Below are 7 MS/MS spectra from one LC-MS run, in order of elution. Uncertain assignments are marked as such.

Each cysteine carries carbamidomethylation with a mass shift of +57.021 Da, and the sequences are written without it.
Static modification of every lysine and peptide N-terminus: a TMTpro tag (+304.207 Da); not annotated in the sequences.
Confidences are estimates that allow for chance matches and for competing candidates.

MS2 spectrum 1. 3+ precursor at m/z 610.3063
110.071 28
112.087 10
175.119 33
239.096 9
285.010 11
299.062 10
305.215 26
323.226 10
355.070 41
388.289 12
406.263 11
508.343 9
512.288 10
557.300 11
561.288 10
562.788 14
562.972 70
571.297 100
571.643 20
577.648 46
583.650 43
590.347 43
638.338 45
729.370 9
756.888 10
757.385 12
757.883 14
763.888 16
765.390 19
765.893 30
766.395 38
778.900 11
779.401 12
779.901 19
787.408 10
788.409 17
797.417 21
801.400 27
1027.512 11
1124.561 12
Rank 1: TTT(+79.97)PSRYPQHTR 70% / TT(+79.97)TPSRYPQHTR 15%
These differ only in where the modification sits.
Matched peaks under the best match: 110.071 immonium H; 112.087 immonium R-NH3; 175.119 y1; 305.215 whole tag; 406.263 b1; 562.788 y9-NH3++; 571.297 y9++; 577.648 precursor-H3PO4+++; 590.347 b3-H3PO4; 638.338 y5; 729.370 PSRYPQ internal; 801.400 y6; 1027.512 y8-NH3; 1124.561 y9-NH3

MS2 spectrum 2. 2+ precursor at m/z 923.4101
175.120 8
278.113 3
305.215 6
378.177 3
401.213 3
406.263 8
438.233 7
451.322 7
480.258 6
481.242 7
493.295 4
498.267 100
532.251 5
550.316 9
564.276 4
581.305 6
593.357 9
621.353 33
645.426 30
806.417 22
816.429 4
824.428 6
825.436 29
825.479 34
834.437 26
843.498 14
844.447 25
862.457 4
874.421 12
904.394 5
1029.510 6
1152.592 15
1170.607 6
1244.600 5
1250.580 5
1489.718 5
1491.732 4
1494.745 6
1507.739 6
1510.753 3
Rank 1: TSGAPGS(+79.97)PQT(+79.97)PPER 99%
Elemental formula: C65[13C]7H119N19[15N]2O31P2 | Theoretical neutral mass: 1844.8032 Da | Bond coverage: 8 of 13 | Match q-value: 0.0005 | Order not fixed by the main ion series: P5-S7, P8-T10, P12-E13
Matched peaks: 175.120 y1; 305.215 whole tag; 401.213 y3; 406.263 b1; 480.258 y4-H2O; 481.242 y4-NH3; 493.295 b2; 498.267 y4; 550.316 b3; 581.305 y5-H3PO4; 593.357 a4; 621.353 b4; 806.417 y7-H3PO4; 844.447 b7-H3PO4; 874.421 precursor-H3PO4++; 904.394 y7; 1250.580 b10-H3PO4

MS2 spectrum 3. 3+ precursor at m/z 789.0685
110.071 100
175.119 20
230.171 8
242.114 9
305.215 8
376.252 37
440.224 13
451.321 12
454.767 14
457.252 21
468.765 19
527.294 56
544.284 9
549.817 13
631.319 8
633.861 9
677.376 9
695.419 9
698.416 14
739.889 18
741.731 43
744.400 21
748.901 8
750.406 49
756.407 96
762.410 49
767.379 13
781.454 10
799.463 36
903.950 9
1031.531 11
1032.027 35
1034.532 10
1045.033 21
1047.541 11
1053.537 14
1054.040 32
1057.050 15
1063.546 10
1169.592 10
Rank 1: RPPGPTTSPASTS(+79.97)LSSPGQR 85% / RPPGPTTSPAST(+79.97)SLSSPGQR 10%
These differ only in where the modification sits.
Elemental formula: C90[13C]7H163N28[15N]2O36P | Theoretical neutral mass: 2364.1759 Da | Bond coverage: 8 of 19 | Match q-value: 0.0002 | Order not fixed by the main ion series: R1-S8, P9-A10, T12-S13, P17-Q19
Matched peaks under the best match: 175.119 y1; 242.114 SPG internal; 305.215 whole tag; 440.224 y4-NH3; 457.252 y4; 544.284 y5; 549.817 b8++; 631.319 y6; 633.861 b10++; 677.376 b11++; 695.419 b4-NH3; 744.400 y7; 756.407 precursor-H3PO4+++; 762.410 b13-H3PO4++; 903.950 y19-H3PO4++; 1169.592 y12-H3PO4

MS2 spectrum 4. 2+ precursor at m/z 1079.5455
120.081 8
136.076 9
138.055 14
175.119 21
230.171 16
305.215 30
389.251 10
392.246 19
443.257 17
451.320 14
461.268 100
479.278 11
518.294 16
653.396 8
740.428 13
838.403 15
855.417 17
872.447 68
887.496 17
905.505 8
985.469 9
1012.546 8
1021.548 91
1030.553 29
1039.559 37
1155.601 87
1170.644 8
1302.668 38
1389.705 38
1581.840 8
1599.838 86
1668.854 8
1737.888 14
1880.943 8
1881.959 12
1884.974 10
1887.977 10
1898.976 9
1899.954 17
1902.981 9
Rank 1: SS(+79.97)PLSFPSVPQEETLR 99%
Elemental formula: C86[13C]7H150N21[15N]2O33P | Theoretical neutral mass: 2157.0680 Da | Bond coverage: 9 of 15 | Order not fixed by the main ion series: P3-L4, P7-V9, P10-E12, T14-L15
Matched peaks: 120.081 immonium F; 175.119 y1; 305.215 whole tag; 389.251 y3; 392.246 b1; 461.268 b2-H3PO4; 518.294 y4; 838.403 b5-H2O; 855.417 y7-NH3; 872.447 y7; 905.505 b6-H3PO4; 985.469 b6-H2O; 1030.553 precursor-H3PO4++; 1155.601 y10; 1302.668 y11; 1389.705 y12; 1581.840 y14-H2O; 1599.838 y14; 1668.854 y15-H3PO4

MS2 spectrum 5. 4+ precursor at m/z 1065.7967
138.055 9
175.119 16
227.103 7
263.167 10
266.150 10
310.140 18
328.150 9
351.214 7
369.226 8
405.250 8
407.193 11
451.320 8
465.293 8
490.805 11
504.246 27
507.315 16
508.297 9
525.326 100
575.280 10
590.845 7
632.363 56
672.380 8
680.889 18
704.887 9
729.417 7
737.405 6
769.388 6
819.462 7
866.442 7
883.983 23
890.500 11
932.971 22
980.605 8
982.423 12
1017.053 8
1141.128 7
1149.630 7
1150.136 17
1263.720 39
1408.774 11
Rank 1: KQDAET(+79.97)PPPPDPPAPETLLAPPPLPST(+79.97)PDPPRR 60% / KQDAET(+79.97)PPPPDPPAPETLLAPPPLPS(+79.97)TPDPPRR 30%
These differ only in where the modification sits.
Matched peaks under the best match: 175.119 y1; 227.103 PE internal; 263.167 y4++; 266.150 PPA internal; 310.140 PPD internal; 328.150 PET internal; 351.214 PPR internal; 405.250 PPPL internal; 407.193 PPPD internal; 490.805 b3++; 504.246 PPPPD internal; 507.315 y4-H2O; 508.297 y4-NH3; 525.326 y4; 575.280 PPDPPA internal; 590.845 b5++; 632.363 b6-H3PO4++; 680.889 b7-H3PO4++; 704.887 y13-H3PO4++; 729.417 b8-H3PO4++; 737.405 y6; 883.983 b11-H3PO4++; 932.971 b11++; 980.605 b3; 1149.630 y22-H3PO4++; 1150.136 y22-H3PO4++ M+1; 1263.720 b6-H3PO4; 1408.774 y13-H3PO4

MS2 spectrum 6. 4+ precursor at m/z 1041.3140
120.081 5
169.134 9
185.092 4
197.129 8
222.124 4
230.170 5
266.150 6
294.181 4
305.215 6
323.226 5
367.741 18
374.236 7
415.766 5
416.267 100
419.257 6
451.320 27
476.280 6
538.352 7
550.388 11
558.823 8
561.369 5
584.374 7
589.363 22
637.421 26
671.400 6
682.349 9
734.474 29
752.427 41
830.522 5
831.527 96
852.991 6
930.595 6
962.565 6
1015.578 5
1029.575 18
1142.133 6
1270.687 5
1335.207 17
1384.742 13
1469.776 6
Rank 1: NGIYPLTAFGLPRPQQPQQEEVTS(+79.97)PVVPPSVK 90% / NGIYPLTAFGLPRPQQPQQEEVT(+79.97)SPVVPPSVK 10%
These differ only in where the modification sits.
Elemental formula: C174[13C]14H300N43[15N]4O56P | Theoretical neutral mass: 4161.2161 Da | Bond coverage: 17 of 31 | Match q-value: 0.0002 | Order not fixed by the main ion series: P5-L6, T7-R13, P14-Q16, P17-Q18, Q19-E20, T23-V26
Matched peaks under the best match: 120.081 immonium F; 169.134 PV-CO internal; 185.092 PS internal; 197.129 PV internal; 294.181 VPP internal; 305.215 whole tag; 367.741 y4++; 416.267 y5++; 419.257 b1; 451.320 y1; 476.280 b2; 550.388 y2; 561.369 a3; 589.363 b3; 637.421 y3; 734.474 y4; 752.427 b4; 831.527 y5; 852.991 b13++; 930.595 y6; 962.565 b6; 1029.575 b16++; 1142.133 b18++; 1270.687 b20++; 1335.207 b21++; 1384.742 b22++; 1469.776 b24-H3PO4++

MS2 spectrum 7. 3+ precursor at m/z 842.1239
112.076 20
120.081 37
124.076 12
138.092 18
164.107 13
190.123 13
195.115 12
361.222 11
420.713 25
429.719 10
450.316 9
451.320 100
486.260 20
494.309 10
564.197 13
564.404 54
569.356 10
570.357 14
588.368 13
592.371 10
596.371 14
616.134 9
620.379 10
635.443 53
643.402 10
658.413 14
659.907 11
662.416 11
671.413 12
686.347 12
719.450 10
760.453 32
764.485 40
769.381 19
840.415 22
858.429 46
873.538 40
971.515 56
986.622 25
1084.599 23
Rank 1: ST(+79.97)ITALLFGEDDLEALK 60% / S(+79.97)TITALLFGEDDLEALK 40%
These differ only in where the modification sits.
Matched peaks under the best match: 120.081 immonium F; 451.320 y1; 564.404 y2; 588.368 b3-H3PO4; 635.443 y3; 686.347 b3; 760.453 b5-H3PO4; 764.485 y4; 769.381 b4-H2O; 840.415 b5-H2O; 858.429 b5; 873.538 b6-H3PO4; 971.515 b6; 986.622 b7-H3PO4; 1084.599 b7

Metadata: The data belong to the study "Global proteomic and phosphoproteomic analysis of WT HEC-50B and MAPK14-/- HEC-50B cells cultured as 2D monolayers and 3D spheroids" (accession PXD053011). Sample organism: Homo sapiens. Conditions of this sample: strain: HEC-50B; material: cells; time: 12 days culture; extract: phosphopeptides (Fe-NTA enrichment); mixed conditions: wild type and MAPK14 knockout, 2D monolayer and 3D spheroid; fraction: 3. Digested with trypsin. Instrument = Orbitrap Exploris 480; fragmentation = HCD.